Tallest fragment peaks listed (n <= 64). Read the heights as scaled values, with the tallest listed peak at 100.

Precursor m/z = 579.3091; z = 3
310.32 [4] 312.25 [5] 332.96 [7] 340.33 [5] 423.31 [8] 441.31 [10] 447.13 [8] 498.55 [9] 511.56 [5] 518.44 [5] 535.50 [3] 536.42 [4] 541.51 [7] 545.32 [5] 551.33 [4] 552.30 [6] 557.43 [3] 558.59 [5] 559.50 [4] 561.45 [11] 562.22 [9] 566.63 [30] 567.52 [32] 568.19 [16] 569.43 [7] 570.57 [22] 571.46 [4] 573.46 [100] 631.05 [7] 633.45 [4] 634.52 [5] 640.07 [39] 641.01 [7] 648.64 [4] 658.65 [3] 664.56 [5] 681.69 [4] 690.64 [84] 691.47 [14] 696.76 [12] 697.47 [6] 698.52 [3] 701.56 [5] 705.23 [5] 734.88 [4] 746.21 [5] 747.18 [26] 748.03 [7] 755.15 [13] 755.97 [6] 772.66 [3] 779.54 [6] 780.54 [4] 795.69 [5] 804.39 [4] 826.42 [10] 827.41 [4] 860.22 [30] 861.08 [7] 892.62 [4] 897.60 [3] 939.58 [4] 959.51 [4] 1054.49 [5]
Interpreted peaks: y2 = 310.32, y3 = 423.31, y4 = 536.42, y5 = 664.56, y6 = 779.54, y7 = 892.62, y7++ = 447.13, y10++ = 640.07, y11++ = 690.64, y12++ = 747.18, y12+++ = 498.55, y13++ = 804.39, b4-NH3 = 441.31, b7-H2O = 826.42, p-H2O+++ = 573.46, y6 isotope = 780.54, b7-H2O isotope = 827.41
Matches:
1) QDITEQEIDKLIYK (prob. 0.99)
Chemical formula: C77H126N18O27
Precursor mass error: +0.9 ppm
Matched intensity: 47%
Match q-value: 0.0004
Stretches of unproven order: E5-E7, Y13-K14

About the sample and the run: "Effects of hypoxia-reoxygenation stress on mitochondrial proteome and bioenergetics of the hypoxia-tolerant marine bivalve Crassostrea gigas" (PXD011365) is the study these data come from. Taxon: Magallana gigas. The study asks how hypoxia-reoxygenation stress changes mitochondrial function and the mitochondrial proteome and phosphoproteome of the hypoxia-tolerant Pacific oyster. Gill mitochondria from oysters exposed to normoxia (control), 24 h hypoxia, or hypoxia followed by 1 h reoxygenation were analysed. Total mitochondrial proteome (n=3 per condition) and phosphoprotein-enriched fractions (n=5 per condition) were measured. The peptides come from proteins digested with trypsin. Low-resolution MS/MS; allow 0.5 m/z on fragment masses.